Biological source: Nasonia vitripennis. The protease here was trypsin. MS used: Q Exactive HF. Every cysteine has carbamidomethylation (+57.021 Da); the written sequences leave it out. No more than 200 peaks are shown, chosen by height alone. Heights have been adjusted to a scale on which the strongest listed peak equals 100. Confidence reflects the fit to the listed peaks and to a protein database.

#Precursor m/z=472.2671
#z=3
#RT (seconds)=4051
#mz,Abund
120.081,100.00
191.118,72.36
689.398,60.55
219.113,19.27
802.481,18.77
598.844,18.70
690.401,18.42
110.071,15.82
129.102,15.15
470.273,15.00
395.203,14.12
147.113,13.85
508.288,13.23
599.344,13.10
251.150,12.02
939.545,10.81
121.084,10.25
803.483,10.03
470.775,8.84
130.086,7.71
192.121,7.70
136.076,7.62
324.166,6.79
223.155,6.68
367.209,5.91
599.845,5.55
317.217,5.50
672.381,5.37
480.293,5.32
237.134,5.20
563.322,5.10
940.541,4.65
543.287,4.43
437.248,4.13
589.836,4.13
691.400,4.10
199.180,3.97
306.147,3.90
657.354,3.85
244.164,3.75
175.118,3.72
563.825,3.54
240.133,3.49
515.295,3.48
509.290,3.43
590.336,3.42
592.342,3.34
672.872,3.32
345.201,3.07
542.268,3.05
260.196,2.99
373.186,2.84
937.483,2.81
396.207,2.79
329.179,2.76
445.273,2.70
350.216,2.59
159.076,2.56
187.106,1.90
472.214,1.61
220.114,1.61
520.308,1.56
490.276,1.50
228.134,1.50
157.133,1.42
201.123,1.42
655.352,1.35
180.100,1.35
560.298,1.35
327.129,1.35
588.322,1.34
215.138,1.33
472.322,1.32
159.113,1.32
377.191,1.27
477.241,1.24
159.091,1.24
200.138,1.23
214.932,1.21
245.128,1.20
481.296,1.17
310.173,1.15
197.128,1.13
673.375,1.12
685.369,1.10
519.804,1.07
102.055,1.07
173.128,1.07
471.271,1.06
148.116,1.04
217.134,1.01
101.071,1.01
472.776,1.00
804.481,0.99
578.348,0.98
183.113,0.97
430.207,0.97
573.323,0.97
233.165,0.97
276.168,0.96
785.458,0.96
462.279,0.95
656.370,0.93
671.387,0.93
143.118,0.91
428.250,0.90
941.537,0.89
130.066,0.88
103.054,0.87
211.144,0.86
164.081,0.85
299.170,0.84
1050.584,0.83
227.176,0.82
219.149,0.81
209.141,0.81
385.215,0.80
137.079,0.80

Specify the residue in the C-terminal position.
Lysine (K)

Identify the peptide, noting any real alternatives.
* AFASVHLPFQGLK (99%)

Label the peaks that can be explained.
147.113  y1
260.196  y2
317.217  y3
159.113  y3++
445.273  y4
592.342  y5
689.398  y6
345.201  y6++
802.481  y7
939.545  y8
470.273  y8++
519.804  y9++
563.322  y10++
598.844  y11++
672.381  y12++
219.113  b2
129.102  y1-H2O
130.086  y1-NH3
428.250  y4-NH3
785.458  y7-NH3
589.836  y11-H2O++
191.118  a2
159.076  internal AS
187.106  internal SV
209.141  internal VH-CO
211.144  internal LP
217.134  internal PF-CO
223.155  internal HL-CO
237.134  internal VH
245.128  internal PF
251.150  internal HL
299.170  internal QGL
306.147  internal FAS
324.166  internal SVH
350.216  internal VHL
373.186  internal PFQ
395.203  internal ASVH
430.207  internal PFQG
437.248  internal SVHL
101.071  immonium Q
110.071  immonium H
120.081  immonium F
121.084  immonium F 13C
148.116  y1 13C
192.121  a2 13C
220.114  b2 13C
396.207  internal ASVH 13C
470.775  y8++ 13C
563.825  y10++ 13C
590.336  y11-H2O++ 13C
599.344  y11++ 13C
599.845  y11++ 13C2
690.401  y6 13C
691.400  y6 13C2
803.483  y7 13C
804.481  y7 13C2
940.541  y8 13C
941.537  y8 13C2

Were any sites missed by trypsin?
No missed cleavages.

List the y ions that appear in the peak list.
y1, y2, y3, y4, y5, y6, y7, y8, y9, y10, y11 and y12.

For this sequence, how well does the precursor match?
The calculated m/z comes out at 472.2662, for an error of +1.8 ppm.

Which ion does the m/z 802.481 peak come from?
mz=802.481; ion=y7; description=the last 7 residues (LPFQGLK), charge 1+